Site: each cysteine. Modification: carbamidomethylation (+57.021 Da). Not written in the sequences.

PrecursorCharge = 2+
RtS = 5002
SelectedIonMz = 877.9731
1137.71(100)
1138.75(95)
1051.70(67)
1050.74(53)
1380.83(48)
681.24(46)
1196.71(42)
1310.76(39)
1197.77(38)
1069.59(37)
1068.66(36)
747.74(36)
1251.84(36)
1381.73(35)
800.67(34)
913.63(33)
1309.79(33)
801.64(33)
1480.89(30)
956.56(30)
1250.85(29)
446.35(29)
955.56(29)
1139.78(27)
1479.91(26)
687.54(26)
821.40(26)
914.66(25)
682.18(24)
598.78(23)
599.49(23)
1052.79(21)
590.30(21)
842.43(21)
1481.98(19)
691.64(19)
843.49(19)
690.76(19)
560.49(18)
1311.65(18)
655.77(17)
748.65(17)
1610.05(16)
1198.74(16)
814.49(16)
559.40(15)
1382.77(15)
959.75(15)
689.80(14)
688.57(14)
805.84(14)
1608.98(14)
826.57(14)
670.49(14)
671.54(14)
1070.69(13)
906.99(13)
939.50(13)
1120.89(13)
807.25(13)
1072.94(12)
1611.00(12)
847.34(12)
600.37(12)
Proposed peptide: NFDQLSHLLQIAVEK
How sure: secure, 99%
Modified residues: none
Explained intensity: 46%
Cleavages seen: 12 of 14
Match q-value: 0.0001
Protein match: Outer dynein arm docking complex subunit 2 (ARMC4, A0A8V0XG65)
Protein positions: 146-160
Precursor neutral mass: 1753.932 Da
Residues the ladder does not order: N1-F2, D3-Q4
Fragment ions:
m/z 446.35: y4
m/z 559.40: y5
m/z 590.30: a5
m/z 670.49: y6-NH3
m/z 687.54: y6
m/z 688.57: y6 isotope
m/z 747.74: y13^2+
m/z 800.67: y7
m/z 814.49: a7
m/z 842.43: b7
m/z 913.63: y8
m/z 914.66: y8 isotope
m/z 955.56: b8
m/z 1050.74: y9
m/z 1068.66: b9
m/z 1137.71: y10
m/z 1196.71: b10
m/z 1197.77: b10 isotope
m/z 1250.85: y11
m/z 1309.79: b11
m/z 1380.83: b12
m/z 1381.73: b12 isotope
m/z 1479.91: b13
m/z 1608.98: b14
m/z 1610.05: b14 isotope

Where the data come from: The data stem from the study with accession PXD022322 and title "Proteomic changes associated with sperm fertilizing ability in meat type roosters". The sample was prepared from Gallus gallus. Conditions of this sample: material: spermatozoa. Enzyme: trypsin. Source instrument: LTQ Orbitrap Velos. Fragment tolerance: 0.5 m/z.